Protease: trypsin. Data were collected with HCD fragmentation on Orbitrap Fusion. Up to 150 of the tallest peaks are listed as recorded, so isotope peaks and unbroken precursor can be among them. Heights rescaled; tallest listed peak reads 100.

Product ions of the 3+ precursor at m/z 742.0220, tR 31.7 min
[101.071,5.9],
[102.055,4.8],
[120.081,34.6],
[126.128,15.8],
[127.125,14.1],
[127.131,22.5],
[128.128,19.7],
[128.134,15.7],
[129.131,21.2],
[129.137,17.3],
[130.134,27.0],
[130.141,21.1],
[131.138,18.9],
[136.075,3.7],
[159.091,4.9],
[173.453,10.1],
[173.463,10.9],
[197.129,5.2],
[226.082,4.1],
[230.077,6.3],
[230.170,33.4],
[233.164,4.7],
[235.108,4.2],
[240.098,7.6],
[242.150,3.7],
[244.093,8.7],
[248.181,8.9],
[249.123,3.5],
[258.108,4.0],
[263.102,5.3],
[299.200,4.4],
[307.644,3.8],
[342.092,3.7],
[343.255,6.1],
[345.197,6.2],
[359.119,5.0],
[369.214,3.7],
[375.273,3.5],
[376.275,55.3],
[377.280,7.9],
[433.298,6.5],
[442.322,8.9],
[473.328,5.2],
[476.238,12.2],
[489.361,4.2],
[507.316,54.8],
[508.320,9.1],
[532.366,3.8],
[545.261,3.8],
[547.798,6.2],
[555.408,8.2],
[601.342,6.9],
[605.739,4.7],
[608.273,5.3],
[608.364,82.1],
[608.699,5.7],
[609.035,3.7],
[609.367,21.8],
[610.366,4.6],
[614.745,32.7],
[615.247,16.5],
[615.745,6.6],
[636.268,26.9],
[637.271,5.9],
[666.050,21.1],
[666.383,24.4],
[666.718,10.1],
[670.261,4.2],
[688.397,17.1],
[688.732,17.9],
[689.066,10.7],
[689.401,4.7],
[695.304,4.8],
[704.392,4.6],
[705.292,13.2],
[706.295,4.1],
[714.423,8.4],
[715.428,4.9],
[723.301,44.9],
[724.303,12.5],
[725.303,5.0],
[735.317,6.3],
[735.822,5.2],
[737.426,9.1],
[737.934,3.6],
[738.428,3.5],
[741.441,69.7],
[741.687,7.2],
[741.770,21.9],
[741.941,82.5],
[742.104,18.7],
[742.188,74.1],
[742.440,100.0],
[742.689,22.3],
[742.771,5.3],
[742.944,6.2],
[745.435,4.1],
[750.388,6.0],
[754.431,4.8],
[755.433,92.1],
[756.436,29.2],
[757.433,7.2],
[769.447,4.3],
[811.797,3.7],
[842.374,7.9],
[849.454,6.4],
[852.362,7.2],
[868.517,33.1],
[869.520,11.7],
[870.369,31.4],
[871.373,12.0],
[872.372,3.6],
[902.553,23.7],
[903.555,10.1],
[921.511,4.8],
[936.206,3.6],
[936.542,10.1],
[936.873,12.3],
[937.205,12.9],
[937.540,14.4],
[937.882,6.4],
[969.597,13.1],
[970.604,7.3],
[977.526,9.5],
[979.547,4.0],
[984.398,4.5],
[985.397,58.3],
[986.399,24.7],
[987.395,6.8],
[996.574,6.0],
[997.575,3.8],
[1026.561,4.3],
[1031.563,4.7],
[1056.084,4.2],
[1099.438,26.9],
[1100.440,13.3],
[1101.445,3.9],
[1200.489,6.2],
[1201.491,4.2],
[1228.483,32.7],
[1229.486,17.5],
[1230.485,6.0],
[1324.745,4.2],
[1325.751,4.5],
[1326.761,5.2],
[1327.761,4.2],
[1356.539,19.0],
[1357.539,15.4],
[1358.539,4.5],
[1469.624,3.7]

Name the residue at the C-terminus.
Lysine, symbol K.

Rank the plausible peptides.
[+229.1629]-DMC[+57.0215]SFDNEQLFTMK[+229.1629] [high]

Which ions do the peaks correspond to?
376.275  y1
507.316  y2
608.364  y3
755.433  y4
868.517  y5
996.574  y6
345.197  b1
476.238  b2
636.268  b3
723.301  b4
870.369  b5
985.397  b6
1099.438  b7
1228.483  b8
1356.539  b9
1469.624  b10
737.426  y4-H2O
369.214  y4-H2O(2+)
979.547  y6-NH3
705.292  b4-H2O
852.362  b5-H2O
608.273  a3
695.304  a4
842.374  a5
1200.489  a8
226.082  int. NE-H2O
230.077  int. DN
235.108  int. SF
240.098  int. EQ-H2O
242.150  int. QL
244.093  int. NE
249.123  int. FT
258.108  int. EQ
263.102  int. FD
359.119  int. DNE
101.071  immonium Q
102.055  immonium E
120.081  immonium F
230.170  cleaved tag
126.128  tag reporter
127.125  tag reporter
127.131  tag reporter
128.128  tag reporter
128.134  tag reporter
129.131  tag reporter
129.137  tag reporter
130.134  tag reporter
130.141  tag reporter
131.138  tag reporter
377.280  y1 M+1
508.320  y2 M+1
609.367  y3 M+1
610.366  y3 M+2
637.271  b3 M+1
706.295  b4-H2O M+1
724.303  b4 M+1
725.303  b4 M+2
738.428  y4-H2O M+1
756.436  y4 M+1
757.433  y4 M+2
869.520  y5 M+1
871.373  b5 M+1
872.372  b5 M+2
986.399  b6 M+1
987.395  b6 M+2
997.575  y6 M+1
1100.440  b7 M+1
1101.445  b7 M+2
1201.491  a8 M+1
1229.486  b8 M+1
1230.485  b8 M+2
1357.539  b9 M+1
1358.539  b9 M+2

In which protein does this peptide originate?
Protein kinase C iota type (PRKCI, P41743), residues 56 to 69.

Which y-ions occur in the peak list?
y1, y2, y3, y4, y5 and y6.

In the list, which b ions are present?
b1, b2, b3, b4, b5, b6, b7, b8, b9 and b10.

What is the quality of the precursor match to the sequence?
+1.2 ppm, based on a calculated m/z of 742.0211.